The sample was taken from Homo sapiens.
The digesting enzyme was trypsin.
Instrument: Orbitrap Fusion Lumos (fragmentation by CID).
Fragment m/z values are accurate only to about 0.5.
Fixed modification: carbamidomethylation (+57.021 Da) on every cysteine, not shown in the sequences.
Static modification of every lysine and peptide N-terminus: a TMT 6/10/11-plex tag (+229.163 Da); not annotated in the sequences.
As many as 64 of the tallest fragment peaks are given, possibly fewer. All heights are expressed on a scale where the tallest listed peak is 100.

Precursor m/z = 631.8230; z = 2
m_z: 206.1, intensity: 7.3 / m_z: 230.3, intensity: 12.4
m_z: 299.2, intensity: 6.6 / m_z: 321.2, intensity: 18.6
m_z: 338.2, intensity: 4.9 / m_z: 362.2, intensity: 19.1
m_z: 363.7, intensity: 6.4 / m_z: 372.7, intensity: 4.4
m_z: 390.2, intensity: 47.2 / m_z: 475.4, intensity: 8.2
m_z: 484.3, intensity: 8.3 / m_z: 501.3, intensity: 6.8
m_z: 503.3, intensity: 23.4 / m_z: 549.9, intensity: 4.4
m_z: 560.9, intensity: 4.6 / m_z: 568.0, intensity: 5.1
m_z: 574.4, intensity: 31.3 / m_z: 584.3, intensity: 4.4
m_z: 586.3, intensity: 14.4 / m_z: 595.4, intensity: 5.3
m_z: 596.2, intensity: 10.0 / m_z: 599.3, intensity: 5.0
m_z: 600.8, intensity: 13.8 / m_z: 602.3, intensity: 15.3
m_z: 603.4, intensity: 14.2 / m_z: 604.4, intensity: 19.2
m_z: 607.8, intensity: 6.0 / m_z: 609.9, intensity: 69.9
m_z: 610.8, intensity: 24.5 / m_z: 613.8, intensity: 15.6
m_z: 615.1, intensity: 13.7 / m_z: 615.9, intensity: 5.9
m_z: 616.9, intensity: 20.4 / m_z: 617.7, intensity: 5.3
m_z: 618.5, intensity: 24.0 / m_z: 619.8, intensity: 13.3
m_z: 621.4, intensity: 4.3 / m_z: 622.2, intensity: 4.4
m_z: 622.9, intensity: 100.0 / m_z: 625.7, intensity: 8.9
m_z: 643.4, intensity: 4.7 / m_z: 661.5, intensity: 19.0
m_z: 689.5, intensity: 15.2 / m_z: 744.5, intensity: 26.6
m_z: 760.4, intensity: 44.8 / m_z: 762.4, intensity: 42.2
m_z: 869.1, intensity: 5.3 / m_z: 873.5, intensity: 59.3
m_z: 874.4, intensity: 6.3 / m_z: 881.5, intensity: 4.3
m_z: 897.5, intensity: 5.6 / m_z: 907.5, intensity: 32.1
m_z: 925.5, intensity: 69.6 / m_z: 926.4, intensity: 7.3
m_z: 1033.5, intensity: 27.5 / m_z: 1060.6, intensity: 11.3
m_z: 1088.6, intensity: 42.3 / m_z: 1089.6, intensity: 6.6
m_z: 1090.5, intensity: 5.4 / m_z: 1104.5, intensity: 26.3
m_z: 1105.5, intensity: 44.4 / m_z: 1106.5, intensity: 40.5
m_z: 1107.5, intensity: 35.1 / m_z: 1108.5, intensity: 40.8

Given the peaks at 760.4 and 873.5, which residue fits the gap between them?
The separation is 113.1, consistent with leucine or isoleucine (L/I) at residue mass 113.1.

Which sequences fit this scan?
#1 CIASTYYR	99%

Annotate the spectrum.
321.2 y2-17, 338.2 y2, 362.2 a1, 390.2 b1, 475.4 a2, 484.3 y3-17, 501.3 y3, 503.3 b2, 574.4 b3, 584.3 y4-18, 602.3 y4, 622.9 precursor-18(2+), 643.4 b4-18, 661.5 b4, 689.5 y5, 744.5 b5-18, 760.4 y6, 762.4 b5, 873.5 y7, 874.4 y7 13C, 897.5 a6, 907.5 b6-18, 925.5 b6, 926.4 b6 13C, 1088.6 b7, 1089.6 b7 13C

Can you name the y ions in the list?
y2, y3, y4, y5, y6 and y7.

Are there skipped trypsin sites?
Count: 0.

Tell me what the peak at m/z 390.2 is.
The annotation at m/z 390.2 is b1, which stands for the first residue (C), charge 1+.